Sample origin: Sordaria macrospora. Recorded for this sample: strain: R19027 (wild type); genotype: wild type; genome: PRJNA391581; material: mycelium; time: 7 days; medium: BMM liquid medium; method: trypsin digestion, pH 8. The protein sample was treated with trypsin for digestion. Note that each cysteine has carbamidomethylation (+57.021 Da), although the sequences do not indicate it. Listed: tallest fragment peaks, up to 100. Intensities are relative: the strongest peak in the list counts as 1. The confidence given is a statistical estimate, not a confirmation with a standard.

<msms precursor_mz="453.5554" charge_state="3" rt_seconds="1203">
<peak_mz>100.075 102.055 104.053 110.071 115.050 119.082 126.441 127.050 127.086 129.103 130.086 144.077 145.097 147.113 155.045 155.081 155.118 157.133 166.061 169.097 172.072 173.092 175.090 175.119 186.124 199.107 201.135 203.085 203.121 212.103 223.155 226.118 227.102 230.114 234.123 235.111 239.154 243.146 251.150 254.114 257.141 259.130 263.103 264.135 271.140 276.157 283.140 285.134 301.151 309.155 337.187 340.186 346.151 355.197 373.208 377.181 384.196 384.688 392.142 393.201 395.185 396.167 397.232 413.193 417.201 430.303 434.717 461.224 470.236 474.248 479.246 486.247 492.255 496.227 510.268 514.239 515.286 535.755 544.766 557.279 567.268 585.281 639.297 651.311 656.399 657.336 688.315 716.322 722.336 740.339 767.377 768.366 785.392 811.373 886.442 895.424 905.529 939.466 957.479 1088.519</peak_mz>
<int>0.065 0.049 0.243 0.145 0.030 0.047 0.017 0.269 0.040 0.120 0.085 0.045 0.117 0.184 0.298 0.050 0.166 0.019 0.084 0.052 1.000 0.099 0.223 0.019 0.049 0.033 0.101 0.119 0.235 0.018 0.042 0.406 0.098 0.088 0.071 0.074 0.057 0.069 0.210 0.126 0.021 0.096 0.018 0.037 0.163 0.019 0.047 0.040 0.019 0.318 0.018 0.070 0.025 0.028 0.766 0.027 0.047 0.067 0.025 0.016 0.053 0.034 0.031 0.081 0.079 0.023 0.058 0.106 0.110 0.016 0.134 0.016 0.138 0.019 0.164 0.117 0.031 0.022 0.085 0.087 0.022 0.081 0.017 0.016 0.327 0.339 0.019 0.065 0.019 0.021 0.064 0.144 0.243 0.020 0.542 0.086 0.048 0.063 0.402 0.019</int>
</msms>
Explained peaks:
172.072: b2
373.208: y3
886.442: y7
957.479: y8
657.336: y5
155.045: b2-17
104.053: immonium M
785.392: y6
175.090: int(MA-28)
147.113: y1
510.268: y4
271.140: b3
110.071: immonium H
768.366: y6-17
492.255: y4-18
479.246: y8^2
254.114: b3-17
129.103: y1-18
203.085: int(MA)
514.239: int(TQFH)
145.097: int(AT-28)
470.236: y8-18^2
173.092: int(AT)
227.102: int(PE)
259.130: y2-17
230.114: int(TQ)
544.766: y9^2
130.086: y1-17
413.193: int(QFH)
243.146: a3
384.688: y6-17^2
767.377: y6-18
939.466: y8-18
434.717: y7-18^2
155.081: int(AT-18)
102.055: immonium E
283.140: int(ATQ-18)
384.196: y6-18^2
144.077: a2
285.134: int(FH)
199.107: int(PE-28)
355.197: y3-18
377.181: int(TQF)
535.755: y9-18^2
257.141: int(FH-28)
1088.519: y9
301.151: int(ATQ)
276.157: y2
212.103: int(TQ-18)
393.201: y6^2
Assignment: GNVMATQFHPEK
Conf.: 99%
Other candidates: none in contention
PTMs: none; Backbone bonds with an ion: 10 of 11; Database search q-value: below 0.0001; Protein's organism: Sordaria macrospora; Observed mass: 1357.644 Da; Order taken from the database: G1-N2